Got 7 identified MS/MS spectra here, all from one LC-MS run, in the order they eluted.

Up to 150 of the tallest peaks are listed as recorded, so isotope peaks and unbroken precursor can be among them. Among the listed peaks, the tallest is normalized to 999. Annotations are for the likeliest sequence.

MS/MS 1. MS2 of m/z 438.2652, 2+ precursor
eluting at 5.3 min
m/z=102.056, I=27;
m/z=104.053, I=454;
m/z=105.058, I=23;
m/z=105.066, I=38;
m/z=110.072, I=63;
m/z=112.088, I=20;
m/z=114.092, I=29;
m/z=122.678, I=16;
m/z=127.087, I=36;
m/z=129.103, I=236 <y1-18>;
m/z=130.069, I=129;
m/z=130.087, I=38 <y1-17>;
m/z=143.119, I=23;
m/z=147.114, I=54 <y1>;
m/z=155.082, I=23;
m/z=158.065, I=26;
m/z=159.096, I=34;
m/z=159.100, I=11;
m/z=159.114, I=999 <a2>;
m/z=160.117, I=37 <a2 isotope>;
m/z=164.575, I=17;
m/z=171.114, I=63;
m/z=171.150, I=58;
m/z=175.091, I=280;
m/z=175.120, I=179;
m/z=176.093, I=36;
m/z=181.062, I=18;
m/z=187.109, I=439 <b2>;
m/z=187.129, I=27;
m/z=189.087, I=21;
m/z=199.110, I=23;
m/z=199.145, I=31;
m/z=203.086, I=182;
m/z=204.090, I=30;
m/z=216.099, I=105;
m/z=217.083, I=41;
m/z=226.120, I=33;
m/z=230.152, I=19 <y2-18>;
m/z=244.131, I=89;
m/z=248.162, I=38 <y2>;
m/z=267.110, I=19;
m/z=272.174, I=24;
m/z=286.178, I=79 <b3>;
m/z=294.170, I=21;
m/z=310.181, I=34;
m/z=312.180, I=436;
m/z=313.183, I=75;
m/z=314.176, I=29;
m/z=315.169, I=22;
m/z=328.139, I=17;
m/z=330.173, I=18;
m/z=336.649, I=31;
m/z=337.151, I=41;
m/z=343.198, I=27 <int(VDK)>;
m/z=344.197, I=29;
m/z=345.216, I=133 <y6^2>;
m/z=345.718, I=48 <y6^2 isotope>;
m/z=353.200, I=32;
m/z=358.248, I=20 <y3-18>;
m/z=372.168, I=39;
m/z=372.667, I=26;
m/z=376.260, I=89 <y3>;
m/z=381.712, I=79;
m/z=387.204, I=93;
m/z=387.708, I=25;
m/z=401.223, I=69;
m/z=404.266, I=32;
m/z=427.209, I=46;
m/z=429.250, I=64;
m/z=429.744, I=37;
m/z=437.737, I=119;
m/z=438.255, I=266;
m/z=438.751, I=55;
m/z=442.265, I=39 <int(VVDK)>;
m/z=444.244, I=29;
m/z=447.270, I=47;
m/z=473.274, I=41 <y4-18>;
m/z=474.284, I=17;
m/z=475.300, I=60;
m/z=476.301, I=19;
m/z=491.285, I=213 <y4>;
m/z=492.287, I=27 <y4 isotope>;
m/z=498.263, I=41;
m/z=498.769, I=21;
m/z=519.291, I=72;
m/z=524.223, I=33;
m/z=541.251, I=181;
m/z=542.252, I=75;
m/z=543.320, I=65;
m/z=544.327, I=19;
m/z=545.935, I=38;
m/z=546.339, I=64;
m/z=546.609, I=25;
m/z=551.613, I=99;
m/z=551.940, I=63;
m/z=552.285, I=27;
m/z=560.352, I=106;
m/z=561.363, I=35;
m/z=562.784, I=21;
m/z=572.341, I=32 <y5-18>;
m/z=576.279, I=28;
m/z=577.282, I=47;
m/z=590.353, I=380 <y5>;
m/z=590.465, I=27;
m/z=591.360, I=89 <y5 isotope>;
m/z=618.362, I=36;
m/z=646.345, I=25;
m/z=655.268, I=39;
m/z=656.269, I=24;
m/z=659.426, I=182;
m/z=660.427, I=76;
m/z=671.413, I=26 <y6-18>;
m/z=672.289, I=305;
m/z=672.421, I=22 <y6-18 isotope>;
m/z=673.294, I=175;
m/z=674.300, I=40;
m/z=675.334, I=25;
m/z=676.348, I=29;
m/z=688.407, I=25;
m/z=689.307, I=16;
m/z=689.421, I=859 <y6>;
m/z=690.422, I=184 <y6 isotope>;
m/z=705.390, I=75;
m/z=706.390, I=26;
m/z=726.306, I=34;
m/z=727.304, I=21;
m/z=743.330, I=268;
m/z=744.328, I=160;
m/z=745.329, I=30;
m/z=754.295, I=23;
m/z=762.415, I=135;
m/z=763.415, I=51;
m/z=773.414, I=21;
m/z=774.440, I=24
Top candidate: SVVVDKTK [99%]
Probably co-isolated: MAMNDHR/2 at m/z 437.69, with 175.120 y1, 203.086 b2, 312.180 y2, 427.209 y3, 541.251 y4, 672.289 y5, 743.330 y6

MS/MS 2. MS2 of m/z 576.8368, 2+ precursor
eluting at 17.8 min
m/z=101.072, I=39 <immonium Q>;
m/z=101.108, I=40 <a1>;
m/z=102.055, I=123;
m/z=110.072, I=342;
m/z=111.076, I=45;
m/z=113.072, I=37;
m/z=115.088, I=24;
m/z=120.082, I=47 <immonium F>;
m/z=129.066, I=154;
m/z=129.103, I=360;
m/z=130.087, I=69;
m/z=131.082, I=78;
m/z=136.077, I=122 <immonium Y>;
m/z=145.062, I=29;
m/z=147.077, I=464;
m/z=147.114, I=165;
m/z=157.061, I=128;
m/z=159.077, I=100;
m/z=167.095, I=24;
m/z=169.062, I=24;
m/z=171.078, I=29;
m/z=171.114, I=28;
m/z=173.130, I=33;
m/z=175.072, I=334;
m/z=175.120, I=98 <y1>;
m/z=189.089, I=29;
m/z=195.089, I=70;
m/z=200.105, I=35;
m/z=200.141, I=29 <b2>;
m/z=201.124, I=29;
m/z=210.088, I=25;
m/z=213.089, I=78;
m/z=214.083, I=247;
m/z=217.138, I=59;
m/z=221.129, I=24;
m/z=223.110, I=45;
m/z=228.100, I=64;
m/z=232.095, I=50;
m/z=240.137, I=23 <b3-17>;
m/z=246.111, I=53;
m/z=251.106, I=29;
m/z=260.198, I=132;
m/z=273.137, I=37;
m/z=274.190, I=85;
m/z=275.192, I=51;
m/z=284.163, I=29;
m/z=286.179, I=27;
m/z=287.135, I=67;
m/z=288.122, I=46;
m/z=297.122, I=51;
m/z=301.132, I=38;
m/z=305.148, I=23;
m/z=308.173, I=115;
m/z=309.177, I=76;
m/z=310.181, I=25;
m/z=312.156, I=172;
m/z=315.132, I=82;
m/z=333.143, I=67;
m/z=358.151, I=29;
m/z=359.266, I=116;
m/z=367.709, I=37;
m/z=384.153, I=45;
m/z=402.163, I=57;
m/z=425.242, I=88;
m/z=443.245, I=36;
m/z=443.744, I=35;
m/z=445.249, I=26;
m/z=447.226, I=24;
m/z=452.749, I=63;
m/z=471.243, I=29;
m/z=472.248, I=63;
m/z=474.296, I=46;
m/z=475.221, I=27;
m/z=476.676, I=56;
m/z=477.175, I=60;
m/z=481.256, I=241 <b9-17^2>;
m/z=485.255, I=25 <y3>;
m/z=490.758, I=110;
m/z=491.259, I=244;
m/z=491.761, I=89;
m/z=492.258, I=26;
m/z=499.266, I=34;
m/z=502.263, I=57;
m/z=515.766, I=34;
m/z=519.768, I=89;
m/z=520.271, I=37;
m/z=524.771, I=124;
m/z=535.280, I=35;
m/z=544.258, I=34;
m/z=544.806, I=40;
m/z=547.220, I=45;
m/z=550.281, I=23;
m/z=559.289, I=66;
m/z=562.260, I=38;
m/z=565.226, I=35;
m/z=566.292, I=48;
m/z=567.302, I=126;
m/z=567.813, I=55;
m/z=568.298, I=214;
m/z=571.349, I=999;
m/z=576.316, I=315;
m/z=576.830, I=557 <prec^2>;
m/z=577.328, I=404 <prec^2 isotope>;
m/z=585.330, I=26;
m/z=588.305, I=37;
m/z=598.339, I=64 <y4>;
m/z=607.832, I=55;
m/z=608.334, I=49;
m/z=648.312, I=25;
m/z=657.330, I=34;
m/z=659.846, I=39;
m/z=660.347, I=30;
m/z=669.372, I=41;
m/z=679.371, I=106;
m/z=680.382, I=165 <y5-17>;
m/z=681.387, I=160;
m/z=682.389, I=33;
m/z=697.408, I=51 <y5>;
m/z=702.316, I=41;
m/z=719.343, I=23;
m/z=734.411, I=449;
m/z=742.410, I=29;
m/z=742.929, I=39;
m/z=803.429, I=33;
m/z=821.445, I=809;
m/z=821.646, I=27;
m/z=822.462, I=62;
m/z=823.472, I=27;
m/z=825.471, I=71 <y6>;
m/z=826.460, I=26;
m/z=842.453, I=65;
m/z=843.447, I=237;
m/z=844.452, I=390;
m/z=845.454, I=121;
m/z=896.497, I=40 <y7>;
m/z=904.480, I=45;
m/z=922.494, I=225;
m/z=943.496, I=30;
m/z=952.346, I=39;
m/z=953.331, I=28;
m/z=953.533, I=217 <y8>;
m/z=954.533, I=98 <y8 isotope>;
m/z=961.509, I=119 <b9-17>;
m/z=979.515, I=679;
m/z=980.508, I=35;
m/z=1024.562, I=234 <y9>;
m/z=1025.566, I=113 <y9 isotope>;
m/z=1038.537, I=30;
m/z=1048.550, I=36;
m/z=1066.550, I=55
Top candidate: KAGAQVLFYR [90%]
Probably co-isolated: SSGTSYPDVLK/2 at m/z 577.29, with 147.114 y1, 175.072 b2, 232.095 b3, 260.198 y2, 333.143 b4, 359.266 y3, 474.296 y4, 571.349 y5, 734.411 y6, 821.445 y7, 922.494 y8, 979.515 y9, 1066.550 y10

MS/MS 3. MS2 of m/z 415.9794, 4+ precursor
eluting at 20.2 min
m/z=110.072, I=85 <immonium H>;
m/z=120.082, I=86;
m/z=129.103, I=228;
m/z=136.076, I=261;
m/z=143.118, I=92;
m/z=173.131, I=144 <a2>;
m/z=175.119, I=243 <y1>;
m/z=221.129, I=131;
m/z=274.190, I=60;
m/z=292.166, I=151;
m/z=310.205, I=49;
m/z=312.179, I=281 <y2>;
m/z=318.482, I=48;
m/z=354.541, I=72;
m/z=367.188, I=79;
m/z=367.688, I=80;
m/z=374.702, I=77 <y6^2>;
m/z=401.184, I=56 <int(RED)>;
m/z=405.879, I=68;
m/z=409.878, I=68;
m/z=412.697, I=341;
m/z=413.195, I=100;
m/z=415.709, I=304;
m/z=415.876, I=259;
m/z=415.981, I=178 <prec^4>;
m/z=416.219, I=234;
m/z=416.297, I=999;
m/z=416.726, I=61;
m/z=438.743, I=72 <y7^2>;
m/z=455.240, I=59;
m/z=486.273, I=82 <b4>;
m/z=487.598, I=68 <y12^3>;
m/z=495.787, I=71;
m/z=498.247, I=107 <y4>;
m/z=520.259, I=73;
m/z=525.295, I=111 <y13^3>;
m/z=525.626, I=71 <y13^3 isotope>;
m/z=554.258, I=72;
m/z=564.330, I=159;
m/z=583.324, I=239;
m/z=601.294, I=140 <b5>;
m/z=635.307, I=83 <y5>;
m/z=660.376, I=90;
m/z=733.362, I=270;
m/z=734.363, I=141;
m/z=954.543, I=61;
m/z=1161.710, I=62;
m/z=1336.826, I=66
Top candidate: SLREDALKLHADHR [99%]

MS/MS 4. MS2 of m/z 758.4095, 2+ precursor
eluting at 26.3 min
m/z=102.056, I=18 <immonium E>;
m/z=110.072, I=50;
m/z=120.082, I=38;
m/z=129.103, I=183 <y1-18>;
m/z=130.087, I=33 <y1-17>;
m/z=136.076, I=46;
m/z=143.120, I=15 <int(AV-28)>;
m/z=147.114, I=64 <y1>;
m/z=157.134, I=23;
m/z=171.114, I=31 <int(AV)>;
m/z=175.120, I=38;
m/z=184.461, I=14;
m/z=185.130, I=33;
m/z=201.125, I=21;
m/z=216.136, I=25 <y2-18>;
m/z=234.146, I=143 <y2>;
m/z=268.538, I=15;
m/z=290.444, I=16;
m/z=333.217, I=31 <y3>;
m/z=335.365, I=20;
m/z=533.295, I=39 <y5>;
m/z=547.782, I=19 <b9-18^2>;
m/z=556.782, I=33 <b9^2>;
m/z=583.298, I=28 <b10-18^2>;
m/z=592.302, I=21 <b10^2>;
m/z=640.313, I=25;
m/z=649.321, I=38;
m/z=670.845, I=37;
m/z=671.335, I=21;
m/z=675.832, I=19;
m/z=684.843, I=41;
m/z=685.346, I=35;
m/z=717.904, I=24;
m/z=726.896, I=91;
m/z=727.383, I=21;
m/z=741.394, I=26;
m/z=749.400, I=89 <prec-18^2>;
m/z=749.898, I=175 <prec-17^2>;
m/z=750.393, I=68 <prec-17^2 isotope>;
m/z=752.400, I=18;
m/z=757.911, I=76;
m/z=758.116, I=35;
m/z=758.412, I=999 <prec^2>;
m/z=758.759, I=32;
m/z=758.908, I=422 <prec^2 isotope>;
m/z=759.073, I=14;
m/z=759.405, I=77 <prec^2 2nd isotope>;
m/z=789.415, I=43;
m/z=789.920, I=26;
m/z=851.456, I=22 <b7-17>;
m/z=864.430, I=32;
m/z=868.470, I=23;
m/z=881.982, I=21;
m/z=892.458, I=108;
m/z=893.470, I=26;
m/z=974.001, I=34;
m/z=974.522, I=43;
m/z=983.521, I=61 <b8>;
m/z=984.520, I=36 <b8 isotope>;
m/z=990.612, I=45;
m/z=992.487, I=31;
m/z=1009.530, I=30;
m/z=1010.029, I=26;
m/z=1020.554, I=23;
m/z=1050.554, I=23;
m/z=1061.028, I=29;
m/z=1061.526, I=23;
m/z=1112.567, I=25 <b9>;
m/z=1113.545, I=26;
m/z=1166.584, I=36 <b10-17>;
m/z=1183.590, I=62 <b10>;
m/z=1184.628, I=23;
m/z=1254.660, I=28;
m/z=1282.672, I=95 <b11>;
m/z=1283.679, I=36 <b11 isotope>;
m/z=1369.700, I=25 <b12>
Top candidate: QEIDRILDEAVSK [90%]

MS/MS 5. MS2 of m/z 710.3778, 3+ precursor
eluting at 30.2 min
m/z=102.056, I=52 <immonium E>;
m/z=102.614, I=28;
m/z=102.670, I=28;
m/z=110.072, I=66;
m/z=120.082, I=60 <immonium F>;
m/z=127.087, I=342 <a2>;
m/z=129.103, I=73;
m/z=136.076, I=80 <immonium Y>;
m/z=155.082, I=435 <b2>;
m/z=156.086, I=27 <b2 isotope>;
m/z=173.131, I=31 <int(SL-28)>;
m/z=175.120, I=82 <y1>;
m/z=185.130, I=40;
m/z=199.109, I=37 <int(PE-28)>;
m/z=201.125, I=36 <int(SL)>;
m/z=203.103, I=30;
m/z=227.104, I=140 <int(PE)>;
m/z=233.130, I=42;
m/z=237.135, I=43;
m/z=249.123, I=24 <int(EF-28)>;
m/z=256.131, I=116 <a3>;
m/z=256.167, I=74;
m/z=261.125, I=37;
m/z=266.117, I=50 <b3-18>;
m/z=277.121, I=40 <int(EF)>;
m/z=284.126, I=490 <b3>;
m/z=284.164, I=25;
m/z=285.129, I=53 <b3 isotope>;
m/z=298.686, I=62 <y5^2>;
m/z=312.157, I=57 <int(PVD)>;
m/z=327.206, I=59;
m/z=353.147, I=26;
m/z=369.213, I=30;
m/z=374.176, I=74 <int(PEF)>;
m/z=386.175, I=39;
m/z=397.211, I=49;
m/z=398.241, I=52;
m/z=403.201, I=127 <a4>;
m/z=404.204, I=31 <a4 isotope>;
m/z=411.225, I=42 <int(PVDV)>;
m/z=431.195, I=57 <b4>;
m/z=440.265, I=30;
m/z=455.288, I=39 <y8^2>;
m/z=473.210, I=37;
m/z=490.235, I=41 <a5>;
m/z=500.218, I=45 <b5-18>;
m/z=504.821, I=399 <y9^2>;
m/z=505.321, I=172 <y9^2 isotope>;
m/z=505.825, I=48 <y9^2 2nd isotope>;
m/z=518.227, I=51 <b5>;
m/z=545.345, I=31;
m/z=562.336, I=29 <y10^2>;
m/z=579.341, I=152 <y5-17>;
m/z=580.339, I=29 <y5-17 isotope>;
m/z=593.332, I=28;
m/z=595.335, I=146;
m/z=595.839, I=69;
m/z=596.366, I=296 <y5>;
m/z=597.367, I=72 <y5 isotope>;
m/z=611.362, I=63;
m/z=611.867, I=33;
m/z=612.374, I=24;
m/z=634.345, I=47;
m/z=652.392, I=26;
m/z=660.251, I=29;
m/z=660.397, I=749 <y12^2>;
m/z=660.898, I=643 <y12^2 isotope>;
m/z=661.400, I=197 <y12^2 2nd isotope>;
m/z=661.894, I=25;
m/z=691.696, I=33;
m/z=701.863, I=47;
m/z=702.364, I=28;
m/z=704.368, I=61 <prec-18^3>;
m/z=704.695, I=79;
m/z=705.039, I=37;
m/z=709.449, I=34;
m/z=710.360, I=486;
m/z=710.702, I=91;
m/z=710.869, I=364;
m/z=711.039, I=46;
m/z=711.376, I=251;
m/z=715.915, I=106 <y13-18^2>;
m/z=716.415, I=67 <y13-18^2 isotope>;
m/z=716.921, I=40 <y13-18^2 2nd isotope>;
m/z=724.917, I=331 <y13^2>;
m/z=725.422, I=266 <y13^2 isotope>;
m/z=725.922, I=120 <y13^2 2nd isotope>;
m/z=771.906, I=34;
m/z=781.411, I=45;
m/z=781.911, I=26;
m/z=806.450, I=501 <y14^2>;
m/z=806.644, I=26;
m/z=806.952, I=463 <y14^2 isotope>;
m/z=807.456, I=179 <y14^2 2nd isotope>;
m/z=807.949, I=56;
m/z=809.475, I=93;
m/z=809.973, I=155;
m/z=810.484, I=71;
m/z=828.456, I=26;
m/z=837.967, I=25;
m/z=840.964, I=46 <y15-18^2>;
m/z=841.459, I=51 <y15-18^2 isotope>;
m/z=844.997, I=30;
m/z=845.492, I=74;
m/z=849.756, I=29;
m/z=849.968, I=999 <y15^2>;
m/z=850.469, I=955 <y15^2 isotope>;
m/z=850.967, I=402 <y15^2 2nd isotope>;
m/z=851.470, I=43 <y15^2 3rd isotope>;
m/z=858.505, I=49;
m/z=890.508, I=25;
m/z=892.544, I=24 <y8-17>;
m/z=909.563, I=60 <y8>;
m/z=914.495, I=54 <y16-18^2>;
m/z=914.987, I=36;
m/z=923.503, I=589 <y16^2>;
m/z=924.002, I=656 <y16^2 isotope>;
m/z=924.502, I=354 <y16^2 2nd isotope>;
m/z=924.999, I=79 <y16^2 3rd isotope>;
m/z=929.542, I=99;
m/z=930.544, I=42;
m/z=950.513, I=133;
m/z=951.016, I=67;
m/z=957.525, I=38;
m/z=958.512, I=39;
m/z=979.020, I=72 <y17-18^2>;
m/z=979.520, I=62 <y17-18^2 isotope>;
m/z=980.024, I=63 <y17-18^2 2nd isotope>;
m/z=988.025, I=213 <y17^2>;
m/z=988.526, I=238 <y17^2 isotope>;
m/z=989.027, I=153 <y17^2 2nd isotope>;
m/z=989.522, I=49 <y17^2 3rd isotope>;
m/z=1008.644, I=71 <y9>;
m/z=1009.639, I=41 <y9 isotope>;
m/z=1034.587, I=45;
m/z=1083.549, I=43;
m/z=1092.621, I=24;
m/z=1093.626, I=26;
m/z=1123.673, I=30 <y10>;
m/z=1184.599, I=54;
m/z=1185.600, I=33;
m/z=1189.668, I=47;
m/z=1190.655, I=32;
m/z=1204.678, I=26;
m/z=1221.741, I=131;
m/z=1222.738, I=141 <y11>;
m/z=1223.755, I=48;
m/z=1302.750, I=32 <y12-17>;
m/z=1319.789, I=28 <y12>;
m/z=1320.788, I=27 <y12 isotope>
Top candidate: GPEFSYEPVDVSLIPPRAR [99%]
Probably co-isolated: TEPYAEAITGLVR/2 at m/z 710.38, with 545.345 y5, 858.505 y8, 929.542 y9, 1189.668 y11

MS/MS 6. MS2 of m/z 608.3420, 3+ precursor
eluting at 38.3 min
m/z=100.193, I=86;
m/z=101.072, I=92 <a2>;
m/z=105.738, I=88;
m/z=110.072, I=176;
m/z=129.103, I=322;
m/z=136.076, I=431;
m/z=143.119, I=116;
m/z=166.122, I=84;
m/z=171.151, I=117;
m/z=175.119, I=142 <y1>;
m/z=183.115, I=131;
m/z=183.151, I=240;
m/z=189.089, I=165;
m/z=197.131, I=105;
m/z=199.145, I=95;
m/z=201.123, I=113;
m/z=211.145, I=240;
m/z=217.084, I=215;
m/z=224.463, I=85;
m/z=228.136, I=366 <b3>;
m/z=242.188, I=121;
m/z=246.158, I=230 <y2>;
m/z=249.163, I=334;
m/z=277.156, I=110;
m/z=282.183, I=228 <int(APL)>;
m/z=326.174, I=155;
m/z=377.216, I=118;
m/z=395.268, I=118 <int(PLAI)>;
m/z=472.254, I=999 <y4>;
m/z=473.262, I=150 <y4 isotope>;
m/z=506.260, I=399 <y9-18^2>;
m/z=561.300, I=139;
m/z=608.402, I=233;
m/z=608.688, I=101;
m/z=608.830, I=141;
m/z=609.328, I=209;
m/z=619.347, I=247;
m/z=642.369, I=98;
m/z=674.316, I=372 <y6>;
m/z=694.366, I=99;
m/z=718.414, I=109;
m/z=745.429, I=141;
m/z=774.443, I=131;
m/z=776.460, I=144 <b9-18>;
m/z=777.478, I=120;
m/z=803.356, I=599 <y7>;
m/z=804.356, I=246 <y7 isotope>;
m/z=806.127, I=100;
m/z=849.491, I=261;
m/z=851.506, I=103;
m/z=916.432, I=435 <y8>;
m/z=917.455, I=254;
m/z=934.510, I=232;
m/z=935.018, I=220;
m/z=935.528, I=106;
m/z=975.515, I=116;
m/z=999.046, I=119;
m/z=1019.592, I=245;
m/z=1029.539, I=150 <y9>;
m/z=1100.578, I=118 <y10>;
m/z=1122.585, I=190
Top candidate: GAVLTAPLAILESDPEAR [99%]
Probably co-isolated: TDIYLDPLIKPLGVNHKFGAEVLETTR/5 at m/z 608.74, with 217.084 b2, 377.216 y3, 619.347 y5, 718.414 y6, 975.515 y9, 1122.585 y10

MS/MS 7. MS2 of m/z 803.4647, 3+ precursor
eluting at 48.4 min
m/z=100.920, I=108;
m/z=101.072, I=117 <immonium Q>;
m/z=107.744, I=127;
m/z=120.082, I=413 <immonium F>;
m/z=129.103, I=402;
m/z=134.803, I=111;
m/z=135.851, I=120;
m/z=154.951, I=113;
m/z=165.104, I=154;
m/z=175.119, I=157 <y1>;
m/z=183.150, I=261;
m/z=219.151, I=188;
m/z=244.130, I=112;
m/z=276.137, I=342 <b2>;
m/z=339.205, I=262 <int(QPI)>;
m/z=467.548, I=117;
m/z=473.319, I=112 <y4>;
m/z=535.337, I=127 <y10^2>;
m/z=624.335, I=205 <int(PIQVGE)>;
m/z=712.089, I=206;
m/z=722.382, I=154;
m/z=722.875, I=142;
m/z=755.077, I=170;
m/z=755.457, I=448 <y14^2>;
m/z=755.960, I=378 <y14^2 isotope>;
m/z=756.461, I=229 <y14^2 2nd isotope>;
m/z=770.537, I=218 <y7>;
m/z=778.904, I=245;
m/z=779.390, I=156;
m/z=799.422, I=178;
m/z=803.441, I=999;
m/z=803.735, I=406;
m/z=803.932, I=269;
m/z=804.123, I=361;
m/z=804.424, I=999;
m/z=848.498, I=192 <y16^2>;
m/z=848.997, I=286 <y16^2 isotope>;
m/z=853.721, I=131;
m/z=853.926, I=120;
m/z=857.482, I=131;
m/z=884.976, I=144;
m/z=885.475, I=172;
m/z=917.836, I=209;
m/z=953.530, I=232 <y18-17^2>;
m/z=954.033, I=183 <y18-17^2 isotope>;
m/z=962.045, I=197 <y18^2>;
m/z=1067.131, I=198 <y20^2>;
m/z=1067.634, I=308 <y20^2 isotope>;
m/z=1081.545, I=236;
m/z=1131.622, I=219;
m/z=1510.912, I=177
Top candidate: FQPIQVGEPTIEEGIAILKGLR [90%]

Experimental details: The material is from Acididesulfobacillus acetoxydans. Proteolysis: trypsin. The measurements used Orbitrap Exploris 480 as the mass spectrometer and HCD for fragmentation.